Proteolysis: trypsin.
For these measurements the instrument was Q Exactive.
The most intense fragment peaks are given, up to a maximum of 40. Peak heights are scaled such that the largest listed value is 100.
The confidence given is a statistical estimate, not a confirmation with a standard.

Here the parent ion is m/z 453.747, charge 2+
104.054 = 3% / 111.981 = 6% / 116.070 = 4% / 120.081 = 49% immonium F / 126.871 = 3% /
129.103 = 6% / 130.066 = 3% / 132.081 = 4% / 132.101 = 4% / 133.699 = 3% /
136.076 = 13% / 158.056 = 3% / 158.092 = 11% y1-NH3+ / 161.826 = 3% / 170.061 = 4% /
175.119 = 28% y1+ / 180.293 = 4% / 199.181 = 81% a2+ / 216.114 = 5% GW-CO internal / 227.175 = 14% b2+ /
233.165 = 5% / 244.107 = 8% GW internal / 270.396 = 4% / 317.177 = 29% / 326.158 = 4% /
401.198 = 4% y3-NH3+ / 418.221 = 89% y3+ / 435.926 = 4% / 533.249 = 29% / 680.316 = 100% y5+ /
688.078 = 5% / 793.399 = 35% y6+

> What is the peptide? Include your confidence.
IIDFGWR (very likely, 85%); IIFDGWR (long shot, 5%)
The peaks leave doubt about the order of one residue pair.

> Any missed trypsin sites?
No missed cleavages.

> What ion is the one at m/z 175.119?
m/z 175.119 is y1+: the last residue (R), charge 1+.